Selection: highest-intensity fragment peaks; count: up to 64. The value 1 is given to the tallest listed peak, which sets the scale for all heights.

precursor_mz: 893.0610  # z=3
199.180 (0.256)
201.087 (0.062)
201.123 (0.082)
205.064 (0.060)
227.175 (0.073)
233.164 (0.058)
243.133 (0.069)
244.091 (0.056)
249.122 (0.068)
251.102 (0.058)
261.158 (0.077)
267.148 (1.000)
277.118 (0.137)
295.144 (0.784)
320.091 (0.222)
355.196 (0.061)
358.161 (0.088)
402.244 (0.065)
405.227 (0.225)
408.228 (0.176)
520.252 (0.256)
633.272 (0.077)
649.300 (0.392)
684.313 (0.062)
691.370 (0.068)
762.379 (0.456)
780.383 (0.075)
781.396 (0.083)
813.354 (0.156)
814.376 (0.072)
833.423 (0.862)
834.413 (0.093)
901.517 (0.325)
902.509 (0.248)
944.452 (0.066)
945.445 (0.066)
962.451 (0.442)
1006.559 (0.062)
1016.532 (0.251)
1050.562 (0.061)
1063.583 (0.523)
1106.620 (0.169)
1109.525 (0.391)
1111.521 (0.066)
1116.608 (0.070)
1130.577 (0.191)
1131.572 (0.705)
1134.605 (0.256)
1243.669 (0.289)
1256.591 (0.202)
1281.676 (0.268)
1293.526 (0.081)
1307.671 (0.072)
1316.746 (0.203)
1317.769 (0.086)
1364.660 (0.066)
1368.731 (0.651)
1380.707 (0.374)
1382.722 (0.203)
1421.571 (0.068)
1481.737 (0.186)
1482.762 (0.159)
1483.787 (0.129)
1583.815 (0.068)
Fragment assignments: y3 +MVR at 405.227; y4 +D at 520.252; y5 +E at 649.300; y6 +I at 762.379; y7 +A at 833.423; y8 +E at 962.451; y9 +F at 1109.525; y10 +F at 1256.591; b12 at 1421.571; y8-H2O at 944.452; y11-H2O^2+ at 684.313; a2 at 251.102; int PEK at 355.196; int IED at 358.161
Call: YDDTNPEKEEAEFFEAIEDMVR - 90%
Mods: none | Molecular formula: C116H169N27O44S | Share of listed intensity explained: 27% | Bond coverage: 8 of 21 | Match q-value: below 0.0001 | Measured neutral mass: 2676.161 Da | Order not shown by the fragments: Y1-E12, M20-R22

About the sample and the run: The biological material was derived from Schistosoma mansoni. Recorded for this sample: material: male posterior third (back end); time: adult, 45 days after mouse infection; sex: male. Protease for the digest: trypsin.